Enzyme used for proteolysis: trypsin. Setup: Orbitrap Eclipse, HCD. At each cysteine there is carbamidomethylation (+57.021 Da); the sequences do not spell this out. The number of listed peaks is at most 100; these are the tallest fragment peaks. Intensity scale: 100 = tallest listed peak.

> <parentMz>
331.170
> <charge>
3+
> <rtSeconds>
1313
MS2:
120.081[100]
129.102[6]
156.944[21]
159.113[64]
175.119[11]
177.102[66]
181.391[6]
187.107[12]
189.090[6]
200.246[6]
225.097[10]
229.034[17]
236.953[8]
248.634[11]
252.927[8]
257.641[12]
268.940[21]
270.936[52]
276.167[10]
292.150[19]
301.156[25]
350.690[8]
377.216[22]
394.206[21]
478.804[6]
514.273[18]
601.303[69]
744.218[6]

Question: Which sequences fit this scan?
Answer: GFSVSHTTR (prob. 99%)

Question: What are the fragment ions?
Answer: y1 (175.119) | y2 (276.167) | y3 (377.216) | y4 (514.273) | y4^2 (257.641) | y5 (601.303) | y5^2 (301.156) | y6^2 (350.690) | y7^2 (394.206) | y4-H2O^2 (248.634) | y5-H2O^2 (292.150) | a2 (177.102) | SV-CO internal (159.113) | SV internal (187.107) | SH internal (225.097) | imm F (120.081)

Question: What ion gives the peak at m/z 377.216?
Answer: At m/z 377.216: y3, corresponding to the last 3 residues (TTR), charge 1+.

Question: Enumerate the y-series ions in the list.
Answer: y1, y2, y3, y4, y5, y6 and y7.

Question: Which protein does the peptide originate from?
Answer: Guanylate kinase (GUK1, Q16774), residues 33 to 41.

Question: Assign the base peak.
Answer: m/z 120.081 represents imm F, namely the immonium ion of phenylalanine.